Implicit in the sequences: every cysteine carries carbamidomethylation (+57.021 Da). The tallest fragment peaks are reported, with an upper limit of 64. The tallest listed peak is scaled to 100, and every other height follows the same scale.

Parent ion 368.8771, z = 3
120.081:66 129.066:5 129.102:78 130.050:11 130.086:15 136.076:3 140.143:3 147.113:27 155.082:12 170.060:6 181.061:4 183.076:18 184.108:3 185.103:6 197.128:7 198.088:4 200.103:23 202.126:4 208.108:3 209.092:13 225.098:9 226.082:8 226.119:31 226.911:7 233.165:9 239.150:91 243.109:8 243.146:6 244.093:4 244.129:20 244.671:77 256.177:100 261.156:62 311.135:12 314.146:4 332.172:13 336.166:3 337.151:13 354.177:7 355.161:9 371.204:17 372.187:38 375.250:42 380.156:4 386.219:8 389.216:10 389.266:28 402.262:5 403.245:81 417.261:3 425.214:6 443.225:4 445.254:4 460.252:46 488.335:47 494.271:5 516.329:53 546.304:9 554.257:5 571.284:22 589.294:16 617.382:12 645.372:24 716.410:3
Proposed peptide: VRFLEAQNK
Estimated confidence: firm, 99%
Other candidates: none
Modified residues: none | Monoisotopic mass: 1103.6087 Da | Precursor error: +0.7 ppm | Explained intensity: 72% | Bond coverage: 7 of 8 | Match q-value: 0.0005 | Order taken from the database: V1-R2
Peaks accounted for: b2-NH3^2 at 120.081 | y1-H2O at 129.102 | y1-NH3 at 130.086 | y1 at 147.113 | int(AQ) at 200.103 | b3^2 at 202.126 | b2-NH3 at 239.150 | int(QN) at 243.109 | y2-H2O at 243.146 | y2-NH3 at 244.129 | b2 at 256.177 | y2 at 261.156 | int(AQN) at 314.146 | y3-H2O at 371.204 | y3-NH3 at 372.187 | a3 at 375.250 | b3-NH3 at 386.219 | y3 at 389.216 | b3 at 403.245 | int(RFL) at 417.261 | y4-NH3 at 443.225 | y4 at 460.252 | a4 at 488.335 | y8-H2O^2 at 494.271 | b4 at 516.329 | int(RFLE) at 546.304 | y5-H2O at 571.284 | y5 at 589.294 | b5 at 645.372 | b6 at 716.410

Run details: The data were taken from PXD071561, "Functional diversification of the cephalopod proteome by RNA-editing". Sample organism: Doryteuthis pealeii. The study examines how extensive ADAR-mediated RNA editing in the squid Doryteuthis pealeii diversifies its proteome. Recoded peptides were measured by quantitative proteomics, together with acetylation, ADP-ribosylation and ubiquitin enrichments and matching abundance runs, to assess effects on protein stability, localization, modifications and activity. Cleaved with trypsin. Setup: Orbitrap Exploris 480, HCD.